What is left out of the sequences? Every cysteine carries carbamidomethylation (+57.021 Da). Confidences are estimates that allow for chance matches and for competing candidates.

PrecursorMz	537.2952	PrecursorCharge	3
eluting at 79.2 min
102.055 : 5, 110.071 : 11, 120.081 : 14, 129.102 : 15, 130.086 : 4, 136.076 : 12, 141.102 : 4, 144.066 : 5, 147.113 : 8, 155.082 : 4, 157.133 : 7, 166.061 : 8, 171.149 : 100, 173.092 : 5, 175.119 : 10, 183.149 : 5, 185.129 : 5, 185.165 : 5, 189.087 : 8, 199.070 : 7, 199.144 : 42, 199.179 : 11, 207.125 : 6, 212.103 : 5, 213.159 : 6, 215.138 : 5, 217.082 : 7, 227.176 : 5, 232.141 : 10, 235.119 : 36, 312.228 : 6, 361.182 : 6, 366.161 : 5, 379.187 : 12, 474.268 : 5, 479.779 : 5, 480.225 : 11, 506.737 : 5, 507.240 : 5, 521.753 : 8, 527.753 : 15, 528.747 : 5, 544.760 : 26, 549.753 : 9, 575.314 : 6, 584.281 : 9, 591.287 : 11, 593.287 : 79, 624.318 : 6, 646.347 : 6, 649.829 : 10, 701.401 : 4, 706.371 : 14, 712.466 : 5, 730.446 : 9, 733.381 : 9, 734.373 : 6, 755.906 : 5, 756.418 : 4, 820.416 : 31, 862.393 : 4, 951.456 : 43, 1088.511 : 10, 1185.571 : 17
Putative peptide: VVLLPHMSSATIEGR (almost certain)
Modified residues: none | Molecular formula: C70H120N20O21S | Calculated mass: 1608.8658 Da | Bond coverage: 14 of 14 | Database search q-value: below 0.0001 | Order not shown by the fragments: none
Peak identities:
immonium E 102.055
immonium H 110.071
int AT-H2O 155.082
a2 171.149
int AT 173.092
y1 175.119
int VL-CO 185.165
b2 199.144
int LL-CO 199.179
int PH-CO 207.125
int VL 213.159
int TI 215.138
int LL 227.176
y2 232.141
int PH 235.119
b3 312.228
y3 361.182
int PHM 366.161
y4 474.268
y10 2+ 544.760
y5 575.314
y11-H2O 2+ 584.281
y11 2+ 593.287
y6 646.347
y12 2+ 649.829
y13 2+ 706.371
y7 733.381
y14 2+ 755.906
y8 820.416
y9 951.456
y10 1088.511
y11 1185.571

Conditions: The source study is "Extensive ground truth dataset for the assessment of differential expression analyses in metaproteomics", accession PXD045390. The sample was digested using trypsin. Tandem mass spectra were obtained on Orbitrap Exploris 480 by means of HCD fragmentation.